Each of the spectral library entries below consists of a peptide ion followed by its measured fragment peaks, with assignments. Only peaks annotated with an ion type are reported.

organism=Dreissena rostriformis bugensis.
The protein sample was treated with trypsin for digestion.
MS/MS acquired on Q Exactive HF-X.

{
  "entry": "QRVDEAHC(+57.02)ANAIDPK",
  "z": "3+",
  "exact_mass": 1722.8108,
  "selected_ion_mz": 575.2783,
  "peaks": [[101.071, 0.108, "a1"], [110.072, 0.376, "immonium H"], [129.102, 0.769, "y1-H2O"], [130.086, 0.164, "y1-NH3"], [133.043, 0.098, "immonium C(cam)"], [147.113, 0.327, "y1"], [226.155, 0.222, "y2-H2O"], [244.166, 1.000, "y2"], [257.125, 0.068, "int(ANA)"], [326.172, 0.093, "int(IDP)"], [359.192, 0.079, "y3"], [418.703, 0.146, "b7(2+)"], [498.720, 0.101, "b8(2+)"], [534.238, 0.070, "b9(2+)"], [582.749, 0.076, "b10-NH3(2+)"], [583.247, 0.096, "b10-NH3(2+) 13C"], [591.261, 0.297, "b10(2+)"], [618.261, 0.068, "b11-NH3(2+)"], [628.312, 0.145, "b5"], [699.341, 0.221, "b6"], [732.314, 0.061, "b13-NH3(2+)"], [740.836, 0.097, "b13(2+)"], [836.398, 0.128, "b7"]]
}
Chance of being right: 99%

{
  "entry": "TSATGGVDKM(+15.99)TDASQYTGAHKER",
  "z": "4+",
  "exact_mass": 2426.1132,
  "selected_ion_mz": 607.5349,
  "peaks": [[101.071, 0.242, "immonium Q"], [110.072, 0.489, "immonium H"], [136.076, 0.681, "immonium Y"], [161.092, 0.937, "a2"], [171.076, 1.000, "b2-H2O"], [175.119, 0.463, "y1"], [189.087, 0.665, "b2"], [216.098, 0.233, "int(TGG)"], [242.114, 0.603, "b3-H2O"], [399.713, 0.296, "y7(2+)"], [432.255, 0.188, "y3"], [481.245, 0.229, "y8(2+)"], [569.320, 0.350, "y4"], [640.350, 0.271, "y5"], [689.660, 0.406, "y19(3+)"], [697.374, 0.695, "y6"], [723.341, 0.373, "y20(3+)"], [747.024, 0.324, "y21(3+)"], [798.424, 0.877, "y7"], [805.859, 0.341, "y14(2+)"], [869.911, 0.223, "y15(2+)"], [927.428, 0.290, "y16(2+)"], [961.486, 0.625, "y8"]]
}
Chance of being right: 99%

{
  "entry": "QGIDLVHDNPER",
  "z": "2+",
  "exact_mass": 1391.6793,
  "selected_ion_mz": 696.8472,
  "peaks": [[101.071, 0.133, "a1"], [110.071, 0.287, "immonium H"], [168.076, 0.122, "b2-H2O"], [175.119, 0.416, "y1"], [186.088, 0.158, "b2"], [282.145, 0.159, "b3-NH3"], [286.139, 0.092, "int(GID)"], [299.173, 0.143, "b3"], [384.176, 0.333, "y6(2+)"], [396.187, 0.197, "b4-H2O"], [397.171, 0.447, "b4-NH3"], [401.215, 0.190, "y3"], [414.200, 0.101, "b4"], [509.269, 0.096, "b5-H2O"], [510.254, 0.177, "b5-NH3"], [515.256, 0.565, "y4"], [630.282, 0.358, "y5"], [687.841, 0.386, "prec-H2O(2+)"], [688.335, 0.752, "prec-NH3(2+)"], [767.342, 1.000, "y6"], [866.407, 0.439, "y7"], [979.496, 0.214, "y8"], [1094.526, 0.271, "y9"]]
}
Chance of being right: 99%